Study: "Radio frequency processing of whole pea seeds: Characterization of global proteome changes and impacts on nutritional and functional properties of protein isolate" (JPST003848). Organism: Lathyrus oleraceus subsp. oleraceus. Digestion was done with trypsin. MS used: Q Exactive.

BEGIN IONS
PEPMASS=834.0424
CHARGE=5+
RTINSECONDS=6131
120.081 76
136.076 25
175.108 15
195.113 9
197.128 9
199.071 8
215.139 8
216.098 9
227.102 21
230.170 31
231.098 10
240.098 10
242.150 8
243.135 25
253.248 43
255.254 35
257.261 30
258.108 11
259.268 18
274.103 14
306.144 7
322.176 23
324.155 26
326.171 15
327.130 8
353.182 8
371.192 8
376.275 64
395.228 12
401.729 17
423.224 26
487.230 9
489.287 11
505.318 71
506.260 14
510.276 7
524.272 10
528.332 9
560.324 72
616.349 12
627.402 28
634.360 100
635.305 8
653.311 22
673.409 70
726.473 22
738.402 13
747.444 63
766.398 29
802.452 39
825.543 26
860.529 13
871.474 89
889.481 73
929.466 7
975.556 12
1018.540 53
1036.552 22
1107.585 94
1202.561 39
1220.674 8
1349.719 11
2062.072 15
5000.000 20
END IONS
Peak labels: 376.275 y1 | 505.318 y2 | 634.360 y3 | 747.444 y4 | 860.529 y5 | 975.556 y6 | 2062.072 y16 | 489.287 b3 | 560.324 b4 | 673.409 b5 | 802.452 b6 | 889.481 b7 | 1036.552 b8 | 1107.585 b9 | 1220.674 b10 | 1349.719 b11 | 616.349 y3-H2O | 871.474 b7-H2O | 1018.540 b8-H2O | 195.113 PP internal | 215.139 IE-CO internal | 216.098 TN internal | 227.102 PE internal | 231.098 ET internal | 240.098 EQ-H2O internal | 242.150 QL internal | 243.135 IE internal | 258.108 EQ internal | 274.103 SAD internal | 306.144 SFA internal | 324.155 PPE internal | 326.171 PEV internal | 353.182 LEQ-H2O internal | 371.192 LEQ internal | 423.224 PPEV internal | 524.272 PPEVT internal | 653.311 PPEVTE internal | 120.081 immonium F | 136.076 immonium Y | 230.170 tag ion
Candidates:
  (+229.16)-TASAIESFALEQLETNVAPPEVTELYSADILEEK(+229.16) [0.90]
Mods: a TMT 6/10/11-plex tag on the N-terminus and a TMT 6/10/11-plex tag on K34 | Formula: C180[13C]8H299N39[15N]2O64 | Calculated monoisotopic mass: 4165.1612 Da | Mass error: +3.5 ppm | Species: Pisum sativum | Neutral mass: 4165.176 Da | Order taken from the database: T1-S3, Q12-A18, P19-A28